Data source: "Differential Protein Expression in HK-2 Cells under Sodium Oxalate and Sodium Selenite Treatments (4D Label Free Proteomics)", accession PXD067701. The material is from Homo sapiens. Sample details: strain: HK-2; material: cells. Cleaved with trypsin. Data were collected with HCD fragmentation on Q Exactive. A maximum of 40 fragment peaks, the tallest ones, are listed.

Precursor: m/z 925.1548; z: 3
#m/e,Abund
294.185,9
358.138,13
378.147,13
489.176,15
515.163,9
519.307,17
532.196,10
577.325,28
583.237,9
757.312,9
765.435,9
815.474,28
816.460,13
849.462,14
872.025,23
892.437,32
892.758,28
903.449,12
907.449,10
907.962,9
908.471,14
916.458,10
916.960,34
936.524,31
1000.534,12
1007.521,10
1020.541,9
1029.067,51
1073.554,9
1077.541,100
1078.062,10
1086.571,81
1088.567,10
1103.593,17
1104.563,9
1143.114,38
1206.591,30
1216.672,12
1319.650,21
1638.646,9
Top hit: MDGGQIDGQEITATAVLAPWPRPPPR
Confidence: 60%
Next best: something unlisted (40%)
Interpreted peaks:
* 489.176 = b5+
* 815.474 = y15++
* 936.524 = y17++
* 1020.541 = y19-NH3++
* 1029.067 = y19++
* 1078.062 = y20-NH3++
* 1086.571 = y20++
* 1143.114 = y21++